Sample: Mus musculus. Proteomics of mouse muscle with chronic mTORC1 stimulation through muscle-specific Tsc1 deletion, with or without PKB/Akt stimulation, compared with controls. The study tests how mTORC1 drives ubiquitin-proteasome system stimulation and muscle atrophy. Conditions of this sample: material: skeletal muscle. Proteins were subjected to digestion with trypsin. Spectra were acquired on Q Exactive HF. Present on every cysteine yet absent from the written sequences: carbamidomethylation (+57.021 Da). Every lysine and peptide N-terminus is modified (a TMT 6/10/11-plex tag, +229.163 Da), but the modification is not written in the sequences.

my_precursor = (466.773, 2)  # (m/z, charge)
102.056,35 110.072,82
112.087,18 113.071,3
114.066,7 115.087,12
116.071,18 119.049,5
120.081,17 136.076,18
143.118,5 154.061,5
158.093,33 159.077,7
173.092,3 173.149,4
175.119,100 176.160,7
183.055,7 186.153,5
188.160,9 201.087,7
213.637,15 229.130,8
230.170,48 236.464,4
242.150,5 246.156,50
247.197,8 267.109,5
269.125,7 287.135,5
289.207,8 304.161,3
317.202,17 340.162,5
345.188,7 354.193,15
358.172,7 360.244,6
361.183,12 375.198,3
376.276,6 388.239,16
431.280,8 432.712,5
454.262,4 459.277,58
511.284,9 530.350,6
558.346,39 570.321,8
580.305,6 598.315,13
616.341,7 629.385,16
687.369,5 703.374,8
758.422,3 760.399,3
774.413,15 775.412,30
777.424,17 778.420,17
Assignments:
175.12 → y1 +R
304.16 → y2 +E
375.20 → y3 +A
616.34 → y6 +AAV
317.20 → b1 +S
388.24 → b2 +A
459.28 → b3 +A
558.35 → b4 +V
629.39 → b5 +A
758.42 → b6 +E
158.09 → y1-NH3
287.14 → y2-NH3
358.17 → y3-NH3
289.21 → a1
360.24 → a2
431.28 → a3
530.35 → a4
242.15 → AAV internal
102.06 → immonium E
112.09 → immonium R-NH3
230.17 → tag ion
Top candidate: SAAVAER
Reliability: 0.99
PTMs: only the fixed ones | Chemical formula: C36[13C]4H70N11[15N]O13 | Monoisotopic mass: 931.5290 Da | Share of listed intensity explained: 47% | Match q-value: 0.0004 | From protein: E3 ubiquitin-protein ligase TRIM47 (Trim47, Q8C0E3) | Protein positions: 262-268 | Measured neutral mass: 931.531 Da